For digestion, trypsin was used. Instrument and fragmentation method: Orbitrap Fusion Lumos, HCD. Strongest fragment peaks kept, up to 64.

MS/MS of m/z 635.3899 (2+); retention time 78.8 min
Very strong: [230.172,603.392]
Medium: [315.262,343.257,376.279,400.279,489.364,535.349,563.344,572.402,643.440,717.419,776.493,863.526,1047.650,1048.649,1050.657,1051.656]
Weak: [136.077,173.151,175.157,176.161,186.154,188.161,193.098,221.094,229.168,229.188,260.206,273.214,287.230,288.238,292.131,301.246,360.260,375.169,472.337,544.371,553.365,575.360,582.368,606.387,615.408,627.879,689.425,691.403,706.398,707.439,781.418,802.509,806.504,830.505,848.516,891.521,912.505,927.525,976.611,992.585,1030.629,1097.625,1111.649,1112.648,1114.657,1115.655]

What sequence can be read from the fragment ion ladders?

Charge 2+ and m/z 635.3899 put the neutral mass of the precursor at 1268.765 Da.

For the y series, read from the C-terminus and start from water plus a proton (19.018):
y1 376.279: +357.261 = K(+229.16)
y2 489.364: +113.085 = L/I
y4 707.439: +218.075 = tentatively A + M(+15.99), or M + S, order unknown
y6 927.525: +220.086 = tentatively G + Y, order unknown
Going from the last y ion to the whole peptide (MH+): 342.25 = L/I with the terminal +229.16

Take a proton (1.007) as the start and read the b series from the N-terminus:
b1 343.257: +342.250 = L/I with the terminal +229.16
b2 400.279: +57.022 = G
b3 563.344: +163.065 = Y
b5 781.418: +218.074 = tentatively A + M(+15.99), or M + S, order unknown
Whole peptide (MH+, less water) minus the last b ion: 470.34 = tentatively K(+229.16) + L/I, order unknown

Result: [TMT6plex]-LGY<218.074>LK[TMT6plex], incomplete where a mass is shown. Leu and Ile weigh the same, so both are written L.

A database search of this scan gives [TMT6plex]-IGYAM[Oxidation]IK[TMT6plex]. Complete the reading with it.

The gap of 218.074 is AM[Oxidation], calculated 218.073.
Its calculated mass is 1268.757 Da, and the precursor gives 1268.765.

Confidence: 99%
Interpreted peaks:
- 376.279: y1
- 489.364: y2
- 707.439: y4
- 927.525: y6
- 343.257: b1
- 400.279: b2
- 563.344: b3
- 781.418: b5
- 472.337: y2-17
- 572.402: y3-64
- 643.440: y4-64
- 689.425: y4-18
- 806.504: y5-64
- 863.526: y6-64
- 717.419: b5-64
- 830.505: b6-64
- 315.262: a1
- 535.349: a3
- 603.392: prec-64^2
- 292.131: internal-GYA
- 136.077: imm. Y
- 230.172: tag ion